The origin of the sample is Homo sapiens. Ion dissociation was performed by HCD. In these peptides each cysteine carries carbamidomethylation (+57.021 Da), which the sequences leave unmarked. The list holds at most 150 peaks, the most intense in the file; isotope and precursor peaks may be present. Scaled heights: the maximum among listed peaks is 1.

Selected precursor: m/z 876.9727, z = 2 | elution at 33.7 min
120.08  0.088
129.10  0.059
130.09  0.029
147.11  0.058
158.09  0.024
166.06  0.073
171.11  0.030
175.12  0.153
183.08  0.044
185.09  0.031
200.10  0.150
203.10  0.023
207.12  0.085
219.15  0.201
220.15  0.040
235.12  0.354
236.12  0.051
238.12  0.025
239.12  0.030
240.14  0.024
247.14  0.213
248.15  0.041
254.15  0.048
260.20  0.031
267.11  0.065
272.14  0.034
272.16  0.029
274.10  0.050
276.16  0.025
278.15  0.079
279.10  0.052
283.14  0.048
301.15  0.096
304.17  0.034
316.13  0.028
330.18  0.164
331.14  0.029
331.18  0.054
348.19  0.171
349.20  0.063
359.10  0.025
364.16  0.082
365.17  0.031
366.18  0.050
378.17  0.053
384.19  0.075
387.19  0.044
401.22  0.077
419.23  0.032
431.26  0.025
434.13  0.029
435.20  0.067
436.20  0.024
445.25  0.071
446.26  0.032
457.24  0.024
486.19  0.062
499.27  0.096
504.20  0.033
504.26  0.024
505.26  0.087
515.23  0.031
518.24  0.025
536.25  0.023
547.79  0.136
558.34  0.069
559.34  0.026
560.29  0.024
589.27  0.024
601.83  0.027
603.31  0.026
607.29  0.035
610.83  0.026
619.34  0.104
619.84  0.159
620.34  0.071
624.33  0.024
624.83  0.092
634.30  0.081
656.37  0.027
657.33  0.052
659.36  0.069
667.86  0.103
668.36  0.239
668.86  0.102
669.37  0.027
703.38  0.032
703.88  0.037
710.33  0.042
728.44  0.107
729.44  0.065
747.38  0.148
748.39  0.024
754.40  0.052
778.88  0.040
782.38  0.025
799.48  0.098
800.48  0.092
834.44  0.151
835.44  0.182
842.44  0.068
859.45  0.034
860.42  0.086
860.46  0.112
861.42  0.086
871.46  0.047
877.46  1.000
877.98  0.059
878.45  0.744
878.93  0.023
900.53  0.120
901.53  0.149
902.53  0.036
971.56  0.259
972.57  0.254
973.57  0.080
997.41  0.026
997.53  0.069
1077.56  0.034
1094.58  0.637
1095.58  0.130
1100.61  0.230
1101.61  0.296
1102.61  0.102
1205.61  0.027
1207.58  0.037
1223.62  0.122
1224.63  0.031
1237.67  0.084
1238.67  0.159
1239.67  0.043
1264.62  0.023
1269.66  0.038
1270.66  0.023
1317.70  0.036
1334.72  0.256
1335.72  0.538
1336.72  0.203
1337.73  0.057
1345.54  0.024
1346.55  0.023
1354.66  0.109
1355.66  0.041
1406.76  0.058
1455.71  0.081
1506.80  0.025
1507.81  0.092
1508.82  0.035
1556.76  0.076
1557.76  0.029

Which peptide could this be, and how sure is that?
FVTAPHEATAGIIGVNR [99%]

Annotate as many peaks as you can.
mz,ion
120.08,immonium F
158.09,y1-NH3+
175.12,y1+
219.15,a2+
220.15,a2+ isotope
247.14,b2+
248.15,b2+ isotope
254.15,int. VTA-H2O
272.14,y2-NH3+
272.16,int. VTA
301.15,int. ATAG
330.18,b3-H2O+
331.18,b3-H2O+ isotope
348.19,b3+
349.20,b3+ isotope
364.16,int. PHE
365.17,int. PHE isotope
401.22,b4-H2O+
419.23,b4+
435.20,int. APHE
436.20,int. APHE isotope
445.25,y4+
446.26,y4+ isotope
536.25,int. PHEAT
558.34,y5+
559.34,y5+ isotope
607.29,int. PHEATA
610.83,y12-NH3++
619.34,y12++
619.84,y12++ isotope
620.34,y12++ 2nd isotope
667.86,y13++
703.38,y14++
703.88,y14++ isotope
728.44,y7+
729.44,y7+ isotope
782.38,b7+
799.48,y8+
800.48,y8+ isotope
900.53,y9+
971.56,y10+
972.57,y10+ isotope
973.57,y10+ 2nd isotope
1100.61,y11+
1101.61,y11+ isotope
1102.61,y11+ 2nd isotope
1237.67,y12+
1317.70,y13-NH3+
1334.72,y13+
1506.80,y15+

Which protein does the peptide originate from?
Clathrin heavy chain 1 (CLTC, Q00610), residues 304 to 320.

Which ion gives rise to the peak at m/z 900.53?
The peak at m/z 900.53 comes from y9+, that is, the last 9 residues (TAGIIGVNR), charge 1+.